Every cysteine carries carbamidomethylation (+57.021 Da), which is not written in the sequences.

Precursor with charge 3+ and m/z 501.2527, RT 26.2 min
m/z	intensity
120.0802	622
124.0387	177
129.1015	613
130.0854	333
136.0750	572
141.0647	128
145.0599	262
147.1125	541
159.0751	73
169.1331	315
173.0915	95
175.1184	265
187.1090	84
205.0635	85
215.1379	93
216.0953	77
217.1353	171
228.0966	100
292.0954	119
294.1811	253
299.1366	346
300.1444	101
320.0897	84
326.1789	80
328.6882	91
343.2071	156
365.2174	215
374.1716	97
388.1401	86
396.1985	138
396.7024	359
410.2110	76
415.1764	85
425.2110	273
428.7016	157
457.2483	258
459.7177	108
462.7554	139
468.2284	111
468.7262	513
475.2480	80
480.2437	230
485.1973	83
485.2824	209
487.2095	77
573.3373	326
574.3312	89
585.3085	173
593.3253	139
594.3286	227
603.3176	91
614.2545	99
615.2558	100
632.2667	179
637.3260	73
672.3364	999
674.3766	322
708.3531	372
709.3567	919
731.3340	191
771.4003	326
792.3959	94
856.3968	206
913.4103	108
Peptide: LMSDANVVSQNPAR
ID confidence: firm, 99%
Not ruled out: -
Calculated monoisotopic mass: 1500.7355 Da; Mass error: +0.5 ppm; Intensity explained: 20%; Cleavages seen: 7 of 13; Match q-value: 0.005; Protein: Serine/threonine-protein kinase plk-1 (plk-1, P34331); Observed mass: 1500.736 Da
Ions assigned: 175.1184: y1, 217.1353: a2, 326.1789: y3-NH3, 343.2071: y3, 457.2483: y4, 585.3085: y5, 614.2545: b6-H2O, 632.2667: b6, 672.3364: y6, 731.3340: b7, 771.4003: y7

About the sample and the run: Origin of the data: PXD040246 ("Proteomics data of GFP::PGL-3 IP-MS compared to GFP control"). The sample was prepared from Caenorhabditis elegans. Experimental condition: material: embryos; treatment: heat stress (26 °C); extract: GFP-Trap immunoprecipitation. Protease: trypsin. The instrument was Orbitrap Exploris 480, and the fragmentation method was HCD.